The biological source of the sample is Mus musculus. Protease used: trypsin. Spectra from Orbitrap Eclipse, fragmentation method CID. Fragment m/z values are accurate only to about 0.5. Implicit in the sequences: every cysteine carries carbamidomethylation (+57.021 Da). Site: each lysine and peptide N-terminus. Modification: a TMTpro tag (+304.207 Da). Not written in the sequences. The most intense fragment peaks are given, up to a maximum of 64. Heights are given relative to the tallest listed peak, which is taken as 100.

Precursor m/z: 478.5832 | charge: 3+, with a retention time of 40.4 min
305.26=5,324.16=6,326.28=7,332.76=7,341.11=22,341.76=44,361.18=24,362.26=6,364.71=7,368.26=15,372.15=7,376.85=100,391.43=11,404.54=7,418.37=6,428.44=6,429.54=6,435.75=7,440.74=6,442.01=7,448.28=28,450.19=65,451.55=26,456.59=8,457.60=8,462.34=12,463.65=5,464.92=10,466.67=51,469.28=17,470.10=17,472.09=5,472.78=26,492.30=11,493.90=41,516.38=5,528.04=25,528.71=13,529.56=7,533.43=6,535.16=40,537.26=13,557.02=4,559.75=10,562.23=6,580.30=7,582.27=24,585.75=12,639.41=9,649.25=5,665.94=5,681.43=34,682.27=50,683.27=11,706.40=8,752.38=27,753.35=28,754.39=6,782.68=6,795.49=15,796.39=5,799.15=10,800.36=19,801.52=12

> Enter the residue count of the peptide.
Length: 11 residues.

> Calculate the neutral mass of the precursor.
Mass (neutral) 1432.728 Da, computed as (m/z − 1.00728) × 3.

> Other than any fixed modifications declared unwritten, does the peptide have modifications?
No, none.

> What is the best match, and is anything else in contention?
GYGVAFSSGER
Confidence: almost certain, 99%
Also possible: none

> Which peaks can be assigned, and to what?
mz,ion
341.76,y6++
361.18,y3+
376.85,b5++
448.28,y4+
450.19,b6++
472.78,precursor-H2O+++
493.90,b7++
535.16,y5+
582.27,b3+
681.43,b4+
682.27,y6+
683.27,y6+ isotope
752.38,b5+
753.35,y7+
754.39,y7+ isotope

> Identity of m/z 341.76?
The signal at m/z 341.76 corresponds to y6++, namely the last 6 residues (FSSGER), charge 2+.

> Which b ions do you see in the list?
b3, b4, b5, b6 and b7.

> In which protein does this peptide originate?
Cytochrome P450 (Cyp2a5, Q91X75), residues 113 to 123.

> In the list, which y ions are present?
y3, y4, y5, y6 and y7.